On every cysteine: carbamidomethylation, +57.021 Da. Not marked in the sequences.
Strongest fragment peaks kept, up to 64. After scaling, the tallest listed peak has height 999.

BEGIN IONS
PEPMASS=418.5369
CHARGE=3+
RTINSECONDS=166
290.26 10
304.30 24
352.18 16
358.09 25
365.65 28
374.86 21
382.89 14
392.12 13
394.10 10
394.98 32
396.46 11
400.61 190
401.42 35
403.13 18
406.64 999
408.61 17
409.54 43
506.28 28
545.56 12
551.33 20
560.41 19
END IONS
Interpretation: KETGSGSTGTSGGK
Assignment confidence: 90%
Mods: none; Mass error: -0.5 ppm; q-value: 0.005; Observed mass: 1252.589 Da
Peak assignments: {"304.30": "y7^2+", "365.65": "b8-H2O^2+", "374.86": "b8^2+", "506.28": "y6"}

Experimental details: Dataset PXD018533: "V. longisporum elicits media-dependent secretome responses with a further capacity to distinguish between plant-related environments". The sample comes from Verticillium longisporum. Experimental condition: strain: Vl43; material: culture supernatant (exoproteome); medium: simulated xylem medium; time: 4 days in test medium after 4 days pre-culture. Proteolytic enzyme: trypsin. Which instrument and fragmentation? LTQ Orbitrap Velos and CID. Fragments were measured at unit resolution, so match them within 0.5 m/z.